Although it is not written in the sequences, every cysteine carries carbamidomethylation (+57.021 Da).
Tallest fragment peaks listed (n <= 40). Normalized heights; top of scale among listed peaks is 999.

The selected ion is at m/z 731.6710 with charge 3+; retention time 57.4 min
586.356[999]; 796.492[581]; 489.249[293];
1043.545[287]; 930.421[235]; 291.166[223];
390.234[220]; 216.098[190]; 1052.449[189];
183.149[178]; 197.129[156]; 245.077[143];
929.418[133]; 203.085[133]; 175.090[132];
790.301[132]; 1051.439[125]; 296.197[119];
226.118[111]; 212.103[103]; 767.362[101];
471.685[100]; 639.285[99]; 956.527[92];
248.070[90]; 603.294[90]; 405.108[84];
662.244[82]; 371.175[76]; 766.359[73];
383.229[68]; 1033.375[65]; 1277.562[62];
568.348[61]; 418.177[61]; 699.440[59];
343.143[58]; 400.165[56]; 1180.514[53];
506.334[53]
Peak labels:
y6 586.356
y8 796.492
y10 1043.545
y3 291.166
y4 390.234
internal PV 197.129
b2 245.077
b6 790.301
internal PVV 296.197
y9 956.527
internal SC 248.070
b3 405.108
b5 662.244
internal CPI 371.175
internal PVVS 383.229
b8-18 1033.375
y6-18 568.348
y7 699.440
internal PIPVV 506.334
Peptide: DECKEQCTVSCPIPVVSGK, 0.99
Modified residues: only the fixed ones
Elemental formula: C89H149N25O33S3
Matched intensity: 58%
Protein match: Fibrinogen beta chain (LOC106590856, A0A1S3QC25)
Species: Salmo salar
Likely interfering peptide: MASQIYYNPNMK, 2+, precursor 730.34. Ions: b2 203.085, b4 418.177, y4 489.249, y5 603.294, y6 766.359, y7 929.418

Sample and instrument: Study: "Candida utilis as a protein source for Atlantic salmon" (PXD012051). Taxon: Salmo salar. The sample: material: blood plasma. Peptides were produced with trypsin as the protease. Measured on Q Exactive.